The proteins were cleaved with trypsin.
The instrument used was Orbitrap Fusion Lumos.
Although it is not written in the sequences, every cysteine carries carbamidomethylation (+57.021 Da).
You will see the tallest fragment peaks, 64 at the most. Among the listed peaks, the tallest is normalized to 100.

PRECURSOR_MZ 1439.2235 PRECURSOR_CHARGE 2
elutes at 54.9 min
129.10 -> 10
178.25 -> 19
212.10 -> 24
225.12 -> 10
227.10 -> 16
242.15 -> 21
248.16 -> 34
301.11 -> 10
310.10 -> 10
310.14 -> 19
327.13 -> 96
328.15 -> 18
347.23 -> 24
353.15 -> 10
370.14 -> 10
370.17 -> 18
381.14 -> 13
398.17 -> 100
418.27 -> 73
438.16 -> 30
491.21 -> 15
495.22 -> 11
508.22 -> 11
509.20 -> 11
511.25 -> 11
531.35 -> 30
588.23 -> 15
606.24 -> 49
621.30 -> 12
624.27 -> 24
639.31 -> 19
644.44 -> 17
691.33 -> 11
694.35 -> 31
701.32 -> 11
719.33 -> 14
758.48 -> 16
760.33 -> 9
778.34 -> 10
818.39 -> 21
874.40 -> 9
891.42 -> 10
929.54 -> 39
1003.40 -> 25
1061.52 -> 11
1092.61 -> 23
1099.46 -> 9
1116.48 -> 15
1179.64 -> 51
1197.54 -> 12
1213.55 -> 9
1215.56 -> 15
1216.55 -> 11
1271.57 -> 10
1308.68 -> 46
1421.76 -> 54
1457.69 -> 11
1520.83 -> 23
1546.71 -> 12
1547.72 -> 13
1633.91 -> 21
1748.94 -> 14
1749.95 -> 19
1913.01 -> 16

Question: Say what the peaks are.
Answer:
mz,ion
248.16,y2 +TK
347.23,y3 +V
418.27,y4 +A
531.35,y5 +I
644.44,y6 +L
758.48,y7 +N
929.54,y9 +GN
1092.61,y10 +Y
1179.64,y11 +S
1308.68,y12 +E
1421.76,y13 +L
1520.83,y14 +V
1633.91,y15 +L
1748.94,y16 +D
242.15,b2 +IQ
639.31,b6
129.10,y1-H2O
225.12,b2-NH3
621.30,b6-H2O
301.11,int NDA
310.14,int PET-H2O
327.13,int PND
328.15,int PET
398.17,int PNDA
491.21,int PETY
495.22,int PNDAP
606.24,int PETYD
624.27,int PNDAPE
719.33,int PETYDL
1749.95,y16 iso1

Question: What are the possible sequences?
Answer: IQPNDAPETYDLVLESYGNNLIAVTK (confidence 99%)

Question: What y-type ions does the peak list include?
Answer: y2, y3, y4, y5, y6, y7, y9, y10, y11, y12, y13, y14, y15 and y16.